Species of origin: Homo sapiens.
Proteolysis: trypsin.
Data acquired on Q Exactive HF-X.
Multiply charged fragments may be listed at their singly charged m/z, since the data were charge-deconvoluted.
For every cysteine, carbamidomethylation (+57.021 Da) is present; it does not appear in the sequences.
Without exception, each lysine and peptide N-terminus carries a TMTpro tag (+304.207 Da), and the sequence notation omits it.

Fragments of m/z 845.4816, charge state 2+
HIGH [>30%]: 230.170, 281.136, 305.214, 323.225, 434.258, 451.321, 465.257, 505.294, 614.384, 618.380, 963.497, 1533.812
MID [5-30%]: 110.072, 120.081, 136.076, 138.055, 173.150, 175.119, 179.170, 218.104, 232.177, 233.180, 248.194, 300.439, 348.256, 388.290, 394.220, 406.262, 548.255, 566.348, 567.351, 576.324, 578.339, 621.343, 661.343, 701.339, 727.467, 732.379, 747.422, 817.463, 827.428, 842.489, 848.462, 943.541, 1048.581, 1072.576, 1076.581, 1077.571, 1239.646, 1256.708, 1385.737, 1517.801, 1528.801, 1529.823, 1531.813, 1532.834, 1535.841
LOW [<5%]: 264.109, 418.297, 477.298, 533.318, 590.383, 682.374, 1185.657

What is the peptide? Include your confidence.
EALETDLYK 99%

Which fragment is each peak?
y1 +K: 451.32
y2 +Y: 614.38
y3 +L: 727.47
y4 +D: 842.49
y5 +T: 943.54
y6 +E: 1072.58
y8 +AL: 1256.71
b1 +E: 434.26
b2 +A: 505.29
b3 +L: 618.38
b4 +E: 747.42
b5 +T: 848.46
b6 +D: 963.50
b7 +L: 1076.58
b8 +Y: 1239.65
a1: 406.26
a2: 477.30
a3: 590.38
a7: 1048.58
Imm-Y: 136.08
whole tag: 305.21

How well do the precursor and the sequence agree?
+0.3 ppm, based on a calculated m/z of 845.4814.

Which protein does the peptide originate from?
DNA repair protein XRCC4 (XRCC4, Q13426), residues 170 to 178.